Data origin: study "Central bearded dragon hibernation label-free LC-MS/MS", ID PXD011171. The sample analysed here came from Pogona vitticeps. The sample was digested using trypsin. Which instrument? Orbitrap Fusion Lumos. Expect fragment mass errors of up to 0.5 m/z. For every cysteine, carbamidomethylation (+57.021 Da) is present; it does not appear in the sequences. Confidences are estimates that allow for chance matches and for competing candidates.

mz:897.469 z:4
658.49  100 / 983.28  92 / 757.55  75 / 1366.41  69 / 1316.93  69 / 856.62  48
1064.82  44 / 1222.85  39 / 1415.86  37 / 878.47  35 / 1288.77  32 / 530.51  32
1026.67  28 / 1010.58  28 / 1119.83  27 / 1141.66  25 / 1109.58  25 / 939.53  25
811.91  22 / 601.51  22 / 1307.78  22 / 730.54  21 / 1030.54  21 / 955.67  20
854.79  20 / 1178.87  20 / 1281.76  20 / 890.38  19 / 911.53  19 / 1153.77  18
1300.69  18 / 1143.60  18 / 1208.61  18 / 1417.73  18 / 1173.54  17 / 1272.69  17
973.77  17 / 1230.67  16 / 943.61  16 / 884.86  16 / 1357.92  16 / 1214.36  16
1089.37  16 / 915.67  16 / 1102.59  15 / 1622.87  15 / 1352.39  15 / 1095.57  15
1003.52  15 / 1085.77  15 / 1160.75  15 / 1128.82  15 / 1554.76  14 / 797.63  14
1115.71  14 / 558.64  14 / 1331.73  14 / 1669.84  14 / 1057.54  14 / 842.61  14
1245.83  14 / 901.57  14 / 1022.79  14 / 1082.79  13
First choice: KNVSAKISDSISTQYPVVDHEFDAVVVGAGGAGLR - secure
Modified residues: none | Formula: C157H252N44O52 | Bond coverage: 19 of 34 | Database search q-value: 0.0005 | From protein: Succinate dehydrogenase [ubiquinone] flavoprotein subunit, mitochondrial (SDHA, A0A6J0VEE9) | Location: 38-72 | Protein's organism: Pogona vitticeps | Residues whose order the peaks leave open: K1-V3, S4-D9, S10-I11, P16-V18, G30-R35
Ions assigned:
658.49  100 (y(8)) / 983.28  92 (y(20)++) / 757.55  75 (y(9)) / 1366.41  69 (b(25)++) / 1316.93  69 (b(24)++) / 856.62  48 (y(10))
1064.82  44 (y(21)++) / 1222.85  39 (y(24)++) / 1415.86  37 (b(26)++) / 878.47  35 (b(24)+++) / 1288.77  32 (y(14)) / 530.51  32 (y(6))
1026.67  28 (y(12)) / 1010.58  28 (unassigned) / 1119.83  27 (y(22)-H2O++) / 1141.66  25 (y(13)) / 1109.58  25 (unassigned) / 939.53  25 (unassigned)
811.91  22 (unassigned) / 601.51  22 (y(7)) / 1307.78  22 (b(24)-H2O++) / 730.54  21 (b(14)++) / 1030.54  21 (unassigned) / 955.67  20 (y(11))
854.79  20 (b(23)+++) / 1178.87  20 (unassigned) / 1281.76  20 (unassigned) / 890.38  19 (unassigned) / 911.53  19 (b(25)+++) / 1153.77  18 (unassigned)
1300.69  18 (unassigned) / 1143.60  18 (b(11)) / 1208.61  18 (unassigned) / 1417.73  18 (y(15)) / 1173.54  17 (unassigned) / 1272.69  17 (unassigned)
973.77  17 (unassigned) / 1230.67  16 (b(12)) / 943.61  16 (b(9)) / 884.86  16 (unassigned) / 1357.92  16 (unassigned) / 1214.36  16 (unassigned)
1089.37  16 (unassigned) / 915.67  16 (a(9)) / 1102.59  15 (unassigned) / 1622.87  15 (b(15)) / 1352.39  15 (unassigned) / 1095.57  15 (unassigned)
1003.52  15 (unassigned) / 1085.77  15 (b(20)++) / 1160.75  15 (unassigned) / 1128.82  15 (y(22)++) / 1554.76  14 (y(16)) / 797.63  14 (unassigned)
1115.71  14 (a(11) or y(33)+++) / 558.64  14 (unassigned) / 1331.73  14 (b(13)) / 1669.84  14 (y(17)) / 1057.54  14 (unassigned) / 842.61  14 (unassigned)
1245.83  14 (unassigned) / 901.57  14 (unassigned) / 1022.79  14 (unassigned) / 1082.79  13 (y(32)+++)